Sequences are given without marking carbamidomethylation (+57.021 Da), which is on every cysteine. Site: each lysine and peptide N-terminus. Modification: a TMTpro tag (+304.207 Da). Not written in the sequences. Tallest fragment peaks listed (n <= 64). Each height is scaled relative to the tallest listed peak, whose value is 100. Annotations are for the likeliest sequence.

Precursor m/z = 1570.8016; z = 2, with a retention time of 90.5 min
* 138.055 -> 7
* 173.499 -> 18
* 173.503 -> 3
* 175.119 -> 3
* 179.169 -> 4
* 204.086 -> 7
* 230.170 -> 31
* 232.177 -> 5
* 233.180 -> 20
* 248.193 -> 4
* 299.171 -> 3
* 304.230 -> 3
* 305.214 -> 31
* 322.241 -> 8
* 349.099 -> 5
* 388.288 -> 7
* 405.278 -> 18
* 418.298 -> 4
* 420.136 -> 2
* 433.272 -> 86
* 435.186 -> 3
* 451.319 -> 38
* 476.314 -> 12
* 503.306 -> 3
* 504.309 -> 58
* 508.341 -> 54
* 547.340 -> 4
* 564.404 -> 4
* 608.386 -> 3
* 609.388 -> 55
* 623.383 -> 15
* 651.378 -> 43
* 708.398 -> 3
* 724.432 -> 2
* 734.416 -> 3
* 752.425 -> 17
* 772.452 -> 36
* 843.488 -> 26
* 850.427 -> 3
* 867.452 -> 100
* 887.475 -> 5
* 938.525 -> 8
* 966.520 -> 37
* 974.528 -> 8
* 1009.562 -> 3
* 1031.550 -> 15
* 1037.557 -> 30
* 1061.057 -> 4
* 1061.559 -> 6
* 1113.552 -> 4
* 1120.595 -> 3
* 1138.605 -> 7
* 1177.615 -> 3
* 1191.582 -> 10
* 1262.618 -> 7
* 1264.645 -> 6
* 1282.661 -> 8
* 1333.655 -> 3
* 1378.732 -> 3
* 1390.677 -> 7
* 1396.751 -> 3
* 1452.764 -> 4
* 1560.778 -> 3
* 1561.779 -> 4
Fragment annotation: y(1) +K at 451.32; y(2) +G at 508.34; y(3) +T at 609.39; y(4) +Y at 772.45; y(5) +A at 843.49; y(6) +M at 974.53; y(7) +G at 1031.55; y(8) +C at 1191.58; y(9) +A at 1262.62; y(10) +A at 1333.66; y(11) +G at 1390.68; y(13) +GL at 1560.78; b(1) +Q at 433.27; b(2) +A at 504.31; b(3) +F at 651.38; b(4) +T at 752.43; b(5) +D at 867.45; b(6) +V at 966.52; b(7) +A at 1037.56; b(8) +T at 1138.61; b(10) +GS at 1282.66; b(12) +LG at 1452.76; b(4)-H2O at 734.42; b(5)-NH3 at 850.43; b(8)-H2O at 1120.60; b(9)-H2O at 1177.62; b(10)-H2O at 1264.65; a(1) at 405.28; a(2) at 476.31; a(3) at 623.38; a(4) at 724.43; a(6) at 938.53; a(7) at 1009.56; internal-LGQ at 299.17; internal-CGM at 349.10; internal-ACGM at 420.14; internal-AFTD at 435.19; whole tag at 305.21; y(13)+i at 1561.78
Top hit: QAFTDVATGSLGQGLGAACGMAYTGK
Estimated probability: 0.99
Not ruled out: nothing close
Modified residues: only the fixed ones | Formula: C123[13C]14H220N32[15N]4O43S2 | Calculated mass: 3139.5928 Da | Precursor mass error: -1.3 ppm | Explained intensity: 82% | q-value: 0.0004

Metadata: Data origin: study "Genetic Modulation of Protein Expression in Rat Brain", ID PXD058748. Organism(s): Rattus norvegicus. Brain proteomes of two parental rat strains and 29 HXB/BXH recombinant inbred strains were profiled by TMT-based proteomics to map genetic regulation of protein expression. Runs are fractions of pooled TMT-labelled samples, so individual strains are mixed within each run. Recorded for this sample: material: whole brain. Cleaved with trypsin. Recorded with HCD fragmentation (instrument: Orbitrap Fusion).